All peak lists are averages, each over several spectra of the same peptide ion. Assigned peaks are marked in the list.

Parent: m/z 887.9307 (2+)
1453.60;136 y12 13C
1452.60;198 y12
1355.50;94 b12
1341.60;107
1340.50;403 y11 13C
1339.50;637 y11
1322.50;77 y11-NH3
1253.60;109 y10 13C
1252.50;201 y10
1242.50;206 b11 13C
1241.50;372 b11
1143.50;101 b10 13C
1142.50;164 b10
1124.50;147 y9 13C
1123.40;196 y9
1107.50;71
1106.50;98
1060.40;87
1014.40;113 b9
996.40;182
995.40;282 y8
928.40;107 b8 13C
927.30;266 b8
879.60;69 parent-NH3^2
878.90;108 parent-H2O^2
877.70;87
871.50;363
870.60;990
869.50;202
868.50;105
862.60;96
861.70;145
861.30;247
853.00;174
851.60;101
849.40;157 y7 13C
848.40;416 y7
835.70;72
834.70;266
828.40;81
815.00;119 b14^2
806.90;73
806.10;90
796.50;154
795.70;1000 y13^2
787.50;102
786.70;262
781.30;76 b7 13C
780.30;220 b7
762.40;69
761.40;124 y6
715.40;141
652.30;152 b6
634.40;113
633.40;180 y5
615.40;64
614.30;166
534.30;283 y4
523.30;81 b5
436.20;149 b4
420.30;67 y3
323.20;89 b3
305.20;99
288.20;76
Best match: GQHLSEQFSQVNC[+57.0215]LK, probability 99%
Modified residues: carbamidomethylation on C13 | Intensity explained: 59% | Protein: Glutathione S-transferase theta-2 (Gstt2, P30713) | Residues: 38-52 | Organism: Rattus norvegicus | Residues whose order the peaks leave open: G1-Q2, C13-L14

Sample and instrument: Organism of origin: Rattus norvegicus. MS/MS fragmentation: CID. The fragment scans are low resolution (about ±0.5 m/z).